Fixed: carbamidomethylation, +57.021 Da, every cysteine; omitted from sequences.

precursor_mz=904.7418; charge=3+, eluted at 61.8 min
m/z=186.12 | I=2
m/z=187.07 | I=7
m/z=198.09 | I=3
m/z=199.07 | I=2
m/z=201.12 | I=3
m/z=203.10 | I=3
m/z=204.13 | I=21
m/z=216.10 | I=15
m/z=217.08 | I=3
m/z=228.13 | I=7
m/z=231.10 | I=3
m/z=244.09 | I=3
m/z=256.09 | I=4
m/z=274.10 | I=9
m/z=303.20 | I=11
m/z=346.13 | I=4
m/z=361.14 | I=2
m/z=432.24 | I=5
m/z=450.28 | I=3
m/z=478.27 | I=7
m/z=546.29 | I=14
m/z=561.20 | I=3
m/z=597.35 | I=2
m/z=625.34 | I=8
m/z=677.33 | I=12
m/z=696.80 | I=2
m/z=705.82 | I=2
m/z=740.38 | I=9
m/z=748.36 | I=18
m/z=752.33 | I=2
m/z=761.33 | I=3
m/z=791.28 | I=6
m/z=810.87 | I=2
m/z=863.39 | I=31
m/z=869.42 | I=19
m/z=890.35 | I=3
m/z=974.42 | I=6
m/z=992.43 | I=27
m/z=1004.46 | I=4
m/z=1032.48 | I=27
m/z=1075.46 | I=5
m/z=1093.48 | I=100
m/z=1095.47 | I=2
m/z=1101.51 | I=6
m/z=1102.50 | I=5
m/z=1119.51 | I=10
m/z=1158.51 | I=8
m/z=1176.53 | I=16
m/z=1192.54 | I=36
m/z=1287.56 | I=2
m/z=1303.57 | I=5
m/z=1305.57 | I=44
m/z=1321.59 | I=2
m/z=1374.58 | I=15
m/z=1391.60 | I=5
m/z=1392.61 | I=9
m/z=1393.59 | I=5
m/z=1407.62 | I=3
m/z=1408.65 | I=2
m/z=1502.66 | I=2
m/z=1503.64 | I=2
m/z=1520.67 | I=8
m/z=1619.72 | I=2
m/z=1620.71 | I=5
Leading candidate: LNIHFDEYSGESQVTEDAMNEVGK
Posterior probability: 99%
Formula: C115H174N30O44S
Precursor mass error: +0.5 ppm
Explained intensity: 93%
Bond coverage: 20 of 23
Protein: arginine--tRNA ligase (SMACR_08028, A0A8S8ZRE2)
Position in protein: 399-422
Protein's organism: Sordaria macrospora
Precursor neutral mass: 2711.204 Da
Assigned peaks: 186.12 (y2-H2O), 187.07 (internal GE), 198.09 (internal SQ-H2O), 199.07 (internal ES-H2O), 201.12 (internal VT), 203.10 (internal TE-CO), 204.13 (y2), 216.10 (internal SQ), 217.08 (internal ES), 228.13 (b2), 231.10 (internal TE), 244.09 (internal NE), 256.09 (internal SGE-H2O), 274.10 (internal SGE), 303.20 (y3), 346.13 (internal TED), 361.14 (internal SGES), 432.24 (y4), 450.28 (a4), 478.27 (b4), 546.29 (y5), 597.35 (a5), 625.34 (b5), 677.33 (y6), 696.80 (b12^2+), 740.38 (b6), 748.36 (y7), 752.33 (b13-NH3^2+), 863.39 (y8), 869.42 (b7), 974.42 (y9-H2O), 992.43 (y9), 1032.48 (b8), 1075.46 (y10-H2O), 1093.48 (y10), 1101.51 (b9-H2O), 1102.50 (b9-NH3), 1119.51 (b9), 1158.51 (b10-H2O), 1176.53 (b10), 1192.54 (y11), 1287.56 (b11-H2O), 1303.57 (y12-NH3), 1305.57 (b11), 1374.58 (b12-H2O), 1392.61 (b12), 1407.62 (y13), 1502.66 (b13-H2O), 1503.64 (b13-NH3), 1520.67 (b13), 1619.72 (b14)

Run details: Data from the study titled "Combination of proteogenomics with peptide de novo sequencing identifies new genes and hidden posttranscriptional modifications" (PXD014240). Sample: Sordaria macrospora. Sample details: strain: R19027 (wild type); genotype: wild type; genome: PRJNA391581; material: mycelium; time: 7 days; medium: BMM liquid medium; method: trypsin digestion, pH 8. The digestion used trypsin.